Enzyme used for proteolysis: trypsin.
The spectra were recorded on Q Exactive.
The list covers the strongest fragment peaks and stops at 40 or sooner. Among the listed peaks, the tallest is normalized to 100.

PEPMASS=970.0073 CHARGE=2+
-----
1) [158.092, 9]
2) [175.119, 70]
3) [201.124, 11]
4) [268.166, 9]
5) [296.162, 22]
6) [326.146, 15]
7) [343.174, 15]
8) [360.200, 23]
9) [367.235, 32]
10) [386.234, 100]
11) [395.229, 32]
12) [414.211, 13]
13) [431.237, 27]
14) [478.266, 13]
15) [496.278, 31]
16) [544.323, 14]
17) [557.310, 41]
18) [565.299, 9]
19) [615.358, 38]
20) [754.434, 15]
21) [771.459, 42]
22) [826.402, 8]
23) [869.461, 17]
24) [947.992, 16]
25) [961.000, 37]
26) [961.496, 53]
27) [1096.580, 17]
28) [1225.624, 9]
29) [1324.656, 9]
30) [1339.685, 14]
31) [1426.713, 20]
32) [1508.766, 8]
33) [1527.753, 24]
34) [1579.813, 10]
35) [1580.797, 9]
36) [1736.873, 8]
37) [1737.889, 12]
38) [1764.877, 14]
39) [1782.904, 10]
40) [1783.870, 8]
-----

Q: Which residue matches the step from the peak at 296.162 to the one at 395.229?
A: Taking the difference yields 99.067, in agreement with valine (V), residue mass 99.068.

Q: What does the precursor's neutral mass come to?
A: Take the m/z, subtract 1.00728, multiply what remains by 2, and you get 1938.000 Da.

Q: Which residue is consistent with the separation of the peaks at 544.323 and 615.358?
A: A residue mass of 71.037, that of alanine (A), matches the observed gap of 71.035.

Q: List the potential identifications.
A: [Gln->pyro-Glu]-QALVTSNENLDRALAGQR, probability 0.99

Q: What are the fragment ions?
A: 175.119 [y1] | 360.200 [y3] | 431.237 [y4] | 544.323 [y5] | 615.358 [y6] | 771.459 [y7] | 557.310 [y10^2] | 296.162 [b3] | 395.229 [b4] | 496.278 [b5] | 826.402 [b8] | 1324.656 [b12] | 1508.766 [b14] | 1579.813 [b15] | 1764.877 [b17] | 158.092 [y1-NH3] | 343.174 [y3-NH3] | 414.211 [y4-NH3] | 754.434 [y7-NH3] | 869.461 [y8-NH3] | 1096.580 [y10-NH3] | 1225.624 [y11-NH3] | 1339.685 [y12-NH3] | 1426.713 [y13-NH3] | 1527.753 [y14-NH3] | 478.266 [b5-H2O] | 565.299 [b6-H2O] | 268.166 [a3] | 367.235 [a4] | 961.000 [precursor-H2O^2] | 961.496 [precursor-NH3^2] | 201.124 [int VT]

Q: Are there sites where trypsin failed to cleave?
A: It contains 1, located after R12.